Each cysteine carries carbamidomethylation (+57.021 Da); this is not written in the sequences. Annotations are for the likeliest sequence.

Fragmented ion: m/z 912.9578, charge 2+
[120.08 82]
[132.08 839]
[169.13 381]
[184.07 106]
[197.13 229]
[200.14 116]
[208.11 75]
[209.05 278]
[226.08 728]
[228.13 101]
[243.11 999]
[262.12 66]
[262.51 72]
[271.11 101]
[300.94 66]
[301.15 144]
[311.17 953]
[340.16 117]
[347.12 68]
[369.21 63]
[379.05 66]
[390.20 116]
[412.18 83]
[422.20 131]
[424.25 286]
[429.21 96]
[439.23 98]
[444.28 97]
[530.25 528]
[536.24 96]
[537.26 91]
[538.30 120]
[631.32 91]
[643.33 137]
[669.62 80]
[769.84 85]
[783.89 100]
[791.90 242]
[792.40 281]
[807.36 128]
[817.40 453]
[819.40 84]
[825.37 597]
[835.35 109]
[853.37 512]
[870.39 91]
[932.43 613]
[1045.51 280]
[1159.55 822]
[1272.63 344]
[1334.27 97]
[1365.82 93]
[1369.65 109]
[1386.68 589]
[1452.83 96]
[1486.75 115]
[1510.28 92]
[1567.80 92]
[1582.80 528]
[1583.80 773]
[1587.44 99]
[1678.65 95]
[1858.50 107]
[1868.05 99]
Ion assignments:
mz,ion
301.15,y3+
429.21,y4+
530.25,y5+
643.33,y6+
817.40,y8+
932.43,y9+
1045.51,y10+
1159.55,y11+
1272.63,y12+
1386.68,y13+
1582.80,y15+
791.90,y15++
243.11,b2+
340.16,b3+
439.23,b4+
412.18,y4-NH3+
1369.65,y13-NH3+
226.08,b2-NH3+
422.20,b4-NH3+
536.24,b5-NH3+
169.13,internal PV-CO
197.13,internal PV
200.14,internal NI-CO
228.13,internal NI
311.17,internal PVN
424.25,internal PVNI
538.30,internal PVNIN
792.40,y15++ isotope
1583.80,y15+ isotope
Candidates:
  NQPVNINLDSSITQD(-18.01)GK: 0.85
PTMs: dehydration on D15
Calculated mass: 1823.9014 Da
Mass error: -0.2 ppm
Explained intensity: 67%
Bonds covered: 12 of 16
Protein: Nucleoporin POM152 (POM152, P39685)
Species: Saccharomyces cerevisiae
Measured neutral mass: 1823.901 Da
Stretches of unproven order: N1-Q2, D15-K17

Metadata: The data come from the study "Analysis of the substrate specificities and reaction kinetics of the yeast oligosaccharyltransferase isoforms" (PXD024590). In terms of species, the sample is from Saccharomyces cerevisiae. The study compares the two isoforms of the yeast oligosaccharyltransferase complex, containing either Ost3p or Ost6p, purified from engineered strains that express only one isoform. Mass spectrometry of the purified complexes measured glycosylation site occupancy (after EndoH treatment) and site-specific glycan profiles on the complex glycoproteins Stt3p, Wbp1p and Ost1p. Kinetic assays with synthetic peptides and lipid-linked oligosaccharides were done separately by UPLC. The sample: strain: BY4742 derivative; material: purified oligosaccharyltransferase complex; genotype: OST3 complex only (ost6 deletion, OST3 overexpression, OST4-1D4 tag); extract: tryptic peptides, EndoH deglycosylated. The enzyme used for digestion was trypsin. Spectra from Q Exactive, fragmentation method HCD.